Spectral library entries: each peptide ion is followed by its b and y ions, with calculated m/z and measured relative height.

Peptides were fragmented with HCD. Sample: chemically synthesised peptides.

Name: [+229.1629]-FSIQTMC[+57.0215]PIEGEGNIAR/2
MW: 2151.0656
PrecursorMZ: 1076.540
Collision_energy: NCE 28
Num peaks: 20
175.12 34 y1
377.24 60 b1
464.27 75 b2
530.30 59 y5
577.35 54 b3
705.41 78 b4
716.37 92 y7
806.46 40 b5
845.41 22 y8
937.50 54 b6
1055.55 100 y10
1097.53 82 b7
1215.58 64 y11
1307.67 29 b9
1346.62 40 y12
1436.71 38 b10
1447.67 55 y13
1575.73 34 y14
1688.81 20 y15
1775.84 22 y16

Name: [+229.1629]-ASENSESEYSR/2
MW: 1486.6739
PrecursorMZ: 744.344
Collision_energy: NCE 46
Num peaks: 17
175.12 100 y1
262.15 17 y2
301.21 54 b1
388.24 31 b2
425.21 52 y3
517.28 50 b3
554.26 10 y4
631.32 54 b4
641.29 38 y5
718.36 36 b5
847.40 38 b6
857.36 9 y7
934.43 21 b7
971.41 8 y8
1063.47 10 b8
1187.48 10 y10
1313.57 8 b10

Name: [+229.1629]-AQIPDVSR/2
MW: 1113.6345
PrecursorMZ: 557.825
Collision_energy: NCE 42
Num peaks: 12
175.12 59 y1
262.15 11 y2
301.21 33 b1
361.22 99 y3
429.27 100 b2
476.25 2 y4
542.35 58 b3
573.30 25 y5
686.38 8 y6
754.43 61 b5
814.44 7 y7
853.50 4 b6

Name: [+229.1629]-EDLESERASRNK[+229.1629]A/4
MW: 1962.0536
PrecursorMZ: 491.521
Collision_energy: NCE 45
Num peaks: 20
344.55 4 y7+++
359.21 15 b1
402.75 5 y5++
416.57 6 y9+++
438.27 8 y6++
447.31 7 y2
459.59 1 y10+++
468.24 2 b10+++
474.24 100 b2
497.28 9 y11+++
535.62 3 y12+++
544.77 2 b7++
561.36 8 y3
580.84 4 y8++
587.32 26 b3
623.81 2 b9++
716.37 11 b4
758.88 2 b11++
803.40 3 b5
932.44 2 b6

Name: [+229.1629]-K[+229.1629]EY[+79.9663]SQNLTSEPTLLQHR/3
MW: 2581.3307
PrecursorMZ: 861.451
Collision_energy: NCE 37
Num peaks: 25
175.12 71 y1
294.22 7 b1++
312.18 22 y2
358.74 21 b2++
432.76 9 y7++
440.24 21 y3
480.25 10 b3++
523.77 10 b4++
553.32 23 y4
587.43 13 b1
587.80 28 b5++
644.82 100 b6++
666.40 11 y5
701.36 23 b7++
716.47 4 b2
767.45 12 y6
795.40 4 b9++
859.92 8 b10++
864.51 97 y7
993.55 12 y8
1046.53 6 b4
1080.58 30 y9
1174.59 10 b5
1181.63 30 y10
1288.63 5 b6

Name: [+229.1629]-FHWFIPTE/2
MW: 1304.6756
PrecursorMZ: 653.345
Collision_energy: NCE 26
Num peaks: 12
249.11 9 y2
346.16 100 y3
377.24 1 b1
424.23 31 b4++
459.24 7 y4
480.77 23 b5++
514.30 6 b2
529.29 4 b6++
579.82 3 b7++
700.38 6 b3
847.45 29 b4
960.53 88 b5

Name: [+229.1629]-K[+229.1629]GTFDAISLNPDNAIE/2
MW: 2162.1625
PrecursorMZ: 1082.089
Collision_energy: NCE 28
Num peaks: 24
261.14 4 y2
446.22 1 y4
587.43 7 b1
639.88 15 b8++
644.45 1 b2
658.30 50 y6
696.42 19 b9++
753.44 78 b10++
772.35 13 y7
801.97 8 b11++
859.48 39 b12++
885.43 1 y8
892.57 3 b4
916.50 39 b13++
952.02 100 b14++
972.46 4 y9
1007.59 22 b5
1008.56 47 b15++
1078.63 8 b6
1156.58 2 y11
1191.71 21 b7
1278.75 7 b8
1391.83 12 b9
1505.87 29 b10